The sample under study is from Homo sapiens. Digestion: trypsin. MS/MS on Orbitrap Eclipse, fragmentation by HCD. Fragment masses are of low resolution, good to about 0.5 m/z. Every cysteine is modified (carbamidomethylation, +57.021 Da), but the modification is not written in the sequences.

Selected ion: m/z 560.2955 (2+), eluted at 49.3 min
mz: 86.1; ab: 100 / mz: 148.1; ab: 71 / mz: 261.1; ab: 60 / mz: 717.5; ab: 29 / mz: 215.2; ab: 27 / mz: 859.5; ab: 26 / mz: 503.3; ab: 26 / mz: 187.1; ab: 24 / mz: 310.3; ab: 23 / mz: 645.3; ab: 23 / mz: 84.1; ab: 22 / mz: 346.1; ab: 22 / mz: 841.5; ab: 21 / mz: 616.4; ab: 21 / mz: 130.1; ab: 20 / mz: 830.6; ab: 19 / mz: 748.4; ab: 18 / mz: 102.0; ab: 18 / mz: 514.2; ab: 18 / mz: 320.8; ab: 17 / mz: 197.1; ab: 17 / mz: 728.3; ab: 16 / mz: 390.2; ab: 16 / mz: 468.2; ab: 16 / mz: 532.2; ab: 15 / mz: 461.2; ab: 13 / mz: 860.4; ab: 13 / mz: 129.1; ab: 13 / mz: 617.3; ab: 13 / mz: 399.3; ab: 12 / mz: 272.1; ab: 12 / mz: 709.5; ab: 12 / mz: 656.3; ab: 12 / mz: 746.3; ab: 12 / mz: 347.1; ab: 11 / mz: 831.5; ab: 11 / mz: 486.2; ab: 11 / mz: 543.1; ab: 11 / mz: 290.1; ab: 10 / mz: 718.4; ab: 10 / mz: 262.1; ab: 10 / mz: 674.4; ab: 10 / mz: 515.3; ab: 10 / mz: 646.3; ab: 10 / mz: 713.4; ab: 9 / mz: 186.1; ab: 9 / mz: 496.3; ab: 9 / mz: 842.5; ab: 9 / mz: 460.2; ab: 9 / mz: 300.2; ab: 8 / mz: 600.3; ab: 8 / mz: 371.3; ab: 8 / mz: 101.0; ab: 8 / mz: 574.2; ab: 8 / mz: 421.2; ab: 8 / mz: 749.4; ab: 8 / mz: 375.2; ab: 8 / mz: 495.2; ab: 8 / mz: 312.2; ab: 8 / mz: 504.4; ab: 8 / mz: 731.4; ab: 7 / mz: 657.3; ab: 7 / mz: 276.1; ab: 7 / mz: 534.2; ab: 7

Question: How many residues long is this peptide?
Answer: It has 9 residues.

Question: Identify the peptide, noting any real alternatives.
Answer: ECLTLLSQR
Assignment confidence: very likely, 85%
Competing matches: anything else (long shot, 15%)

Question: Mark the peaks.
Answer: 86.1 = L/I immonium | 102.0 = a1 | 272.1 = b2-H2O | 290.1 = b2 | 375.2 = a3 | 390.2 = y3 | 486.2 = b4-H2O | 503.3 = y4 | 616.4 = y5 | 717.5 = y6 | 718.4 = y6+i | 830.6 = y7 | 831.5 = y7+i

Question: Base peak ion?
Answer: The ion L/I immonium accounts for m/z 86.1: the immonium ion of leucine or isoleucine.

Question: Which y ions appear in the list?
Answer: y3, y4, y5, y6 and y7.

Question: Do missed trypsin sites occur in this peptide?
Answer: It has none.